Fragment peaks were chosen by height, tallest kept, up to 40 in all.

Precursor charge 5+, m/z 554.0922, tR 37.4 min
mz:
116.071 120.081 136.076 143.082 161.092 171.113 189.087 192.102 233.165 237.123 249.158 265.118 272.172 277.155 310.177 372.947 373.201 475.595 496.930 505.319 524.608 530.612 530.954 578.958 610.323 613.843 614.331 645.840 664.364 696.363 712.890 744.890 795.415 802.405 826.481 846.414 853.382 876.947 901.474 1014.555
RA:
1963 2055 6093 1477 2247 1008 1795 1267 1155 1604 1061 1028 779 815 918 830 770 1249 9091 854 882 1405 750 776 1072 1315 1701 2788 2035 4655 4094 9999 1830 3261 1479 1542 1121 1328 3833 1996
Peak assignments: {"272.17": "y2 +PR", "610.32": "y10++", "645.84": "y11++ +A", "696.36": "y12++ +T", "744.89": "y13++ +P", "496.93": "y13+++", "795.42": "y14++ +T", "530.61": "y14+++", "876.95": "y15++ +Y", "189.09": "b2 +ST", "802.41": "b7", "901.47": "b8 +V", "1014.56": "b9 +L", "613.84": "y11-CH4SO++", "664.36": "y12-CH4SO++", "712.89": "y13-CH4SO++", "161.09": "a2", "237.12": "internal YT-CO", "249.16": "internal LY-CO", "265.12": "internal YT", "277.16": "internal LY", "136.08": "imm. Y"}
What it could be: {"STSQRIEVLYTPTAM[Oxidation]IRPEPAHPR": "90%"}
Mods: oxidation on M15
Theoretical neutral mass: 2765.4283 Da
Cleavages seen: 10 of 23
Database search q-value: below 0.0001
Stretches of unproven order: S1-T2, S3-E7, M15-H22, P23-R24

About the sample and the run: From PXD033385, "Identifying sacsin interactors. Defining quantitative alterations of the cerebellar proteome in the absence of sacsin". Species in the dataset: Homo sapiens and Mus musculus. The sample: strain: C57BL/6; material: cerebellum; genotype: wild type; extract: whole tissue lysate (8 M urea); method: Orbitrap Exploris 480. The proteins were cleaved with trypsin. Fragmentation technique: HCD.